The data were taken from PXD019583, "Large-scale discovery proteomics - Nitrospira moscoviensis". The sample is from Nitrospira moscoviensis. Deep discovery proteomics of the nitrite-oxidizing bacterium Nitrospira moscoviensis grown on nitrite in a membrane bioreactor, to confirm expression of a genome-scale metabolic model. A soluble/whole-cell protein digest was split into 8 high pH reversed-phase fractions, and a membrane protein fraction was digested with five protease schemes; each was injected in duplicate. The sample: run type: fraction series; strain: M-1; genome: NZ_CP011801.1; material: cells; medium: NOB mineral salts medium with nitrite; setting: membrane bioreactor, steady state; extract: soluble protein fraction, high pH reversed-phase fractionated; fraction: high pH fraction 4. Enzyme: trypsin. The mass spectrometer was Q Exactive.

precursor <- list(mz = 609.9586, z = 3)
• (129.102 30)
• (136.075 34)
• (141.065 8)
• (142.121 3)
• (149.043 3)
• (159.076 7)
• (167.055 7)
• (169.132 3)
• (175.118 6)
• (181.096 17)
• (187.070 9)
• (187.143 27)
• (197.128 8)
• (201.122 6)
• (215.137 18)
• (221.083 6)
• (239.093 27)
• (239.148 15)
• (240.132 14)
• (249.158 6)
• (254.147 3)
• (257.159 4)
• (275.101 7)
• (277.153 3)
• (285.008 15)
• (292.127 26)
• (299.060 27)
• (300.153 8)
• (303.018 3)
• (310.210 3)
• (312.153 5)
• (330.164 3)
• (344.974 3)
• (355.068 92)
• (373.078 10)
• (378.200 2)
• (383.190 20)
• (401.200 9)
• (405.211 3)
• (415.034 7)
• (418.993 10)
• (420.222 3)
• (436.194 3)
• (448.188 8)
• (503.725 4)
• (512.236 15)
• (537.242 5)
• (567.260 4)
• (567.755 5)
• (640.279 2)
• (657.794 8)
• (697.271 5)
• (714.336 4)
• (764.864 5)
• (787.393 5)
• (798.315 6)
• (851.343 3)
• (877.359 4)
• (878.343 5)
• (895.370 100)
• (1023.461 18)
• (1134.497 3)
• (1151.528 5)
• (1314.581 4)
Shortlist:
#1 ADITIYQKPTC(cam)TTC(cam)R (99%)
Mods: carbamidomethylation on C11 and carbamidomethylation on C14
Backbone bonds with an ion: 12 of 14
Residues whose order the peaks leave open: A1-D2, T13-C14
Fragment annotation:
• (129.102 30) "none"
• (136.075 34) "Imm-Y"
• (141.065 8) "none"
• (142.121 3) "none"
• (149.043 3) "none"
• (159.076 7) "a2"
• (167.055 7) "none"
• (169.132 3) "none"
• (175.118 6) "y1"
• (181.096 17) "none"
• (187.070 9) "b2"
• (187.143 27) "int. IT-CO"
• (197.128 8) "int. IT-H2O"
• (201.122 6) "none"
• (215.137 18) "int. IT"
• (221.083 6) "none"
• (239.093 27) "none"
• (239.148 15) "none"
• (240.132 14) "none"
• (249.158 6) "int. IY-CO"
• (254.147 3) "none"
• (257.159 4) "int. QK"
• (275.101 7) "none"
• (277.153 3) "int. IY"
• (285.008 15) "none"
• (292.127 26) "int. YQ"
• (299.060 27) "none"
• (300.153 8) "b3"
• (303.018 3) "none"
• (310.210 3) "none"
• (312.153 5) "int. DIT-H2O"
• (330.164 3) "int. DIT"
• (344.974 3) "none"
• (355.068 92) "none"
• (373.078 10) "none"
• (378.200 2) "int. TIY"
• (383.190 20) "b4-H2O"
• (401.200 9) "b4"
• (405.211 3) "int. IYQ"
• (415.034 7) "none"
• (418.993 10) "none"
• (420.222 3) "int. YQK"
• (436.194 3) "y3"
• (448.188 8) "y7++"
• (503.725 4) "y8-NH3++"
• (512.236 15) "y8++"
• (537.242 5) "y4"
• (567.260 4) "y9-H2O++"
• (567.755 5) "y9-NH3++"
• (640.279 2) "none"
• (657.794 8) "y10++"
• (697.271 5) "y5"
• (714.336 4) "y11++"
• (764.864 5) "y12++"
• (787.393 5) "b7-H2O"
• (798.315 6) "y6"
• (851.343 3) "none"
• (877.359 4) "y7-H2O"
• (878.343 5) "y7-NH3"
• (895.370 100) "y7"
• (1023.461 18) "y8"
• (1134.497 3) "y9-NH3"
• (1151.528 5) "y9"
• (1314.581 4) "y10"